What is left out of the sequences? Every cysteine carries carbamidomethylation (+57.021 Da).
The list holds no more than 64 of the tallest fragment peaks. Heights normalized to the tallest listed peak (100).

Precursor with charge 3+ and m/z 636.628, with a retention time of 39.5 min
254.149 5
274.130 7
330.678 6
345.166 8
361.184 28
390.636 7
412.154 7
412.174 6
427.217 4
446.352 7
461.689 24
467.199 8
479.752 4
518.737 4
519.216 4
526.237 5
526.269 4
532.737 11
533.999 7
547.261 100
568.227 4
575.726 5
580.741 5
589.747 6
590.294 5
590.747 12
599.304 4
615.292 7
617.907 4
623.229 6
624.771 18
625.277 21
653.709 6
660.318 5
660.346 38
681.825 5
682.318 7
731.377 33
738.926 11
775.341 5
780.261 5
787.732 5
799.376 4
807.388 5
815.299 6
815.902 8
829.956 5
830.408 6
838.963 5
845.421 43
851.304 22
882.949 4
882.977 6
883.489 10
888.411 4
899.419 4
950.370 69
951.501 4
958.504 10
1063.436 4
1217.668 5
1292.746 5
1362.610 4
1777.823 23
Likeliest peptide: M(ox)MDDRDAVLNALWADR (60%); alternatively MM(ox)DDRDAVLNALWADR (40%)
Source protein: Endolytic murein transglycosylase (mltG, A0A0H3C7B6)
Observed mass: 1906.862 Da
Matched peaks under the best match:
- y3+, 361.18
- y4+, 547.26
- y4++, 274.13
- y5+, 660.35
- y5++, 330.68
- y6+, 731.38
- y7+, 845.42
- y8+, 958.50
- y8++, 479.75
- b6+, 780.26
- b6++, 390.64
- b7+, 851.30
- b8+, 950.37
- b9+, 1063.44
- b11++, 624.77
- b10-NH3++, 580.74
- p-CH4SO+++, 615.29
- b11++ M+1, 625.28

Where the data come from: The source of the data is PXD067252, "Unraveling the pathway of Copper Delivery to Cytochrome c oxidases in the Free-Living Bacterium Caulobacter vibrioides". Organism(s): Caulobacter vibrioides NA1000. Sample conditions: strain: NA1000; material: whole cells. The proteins underwent trypsin digestion. The mass spectrometer used for acquisition was timsTOF Pro.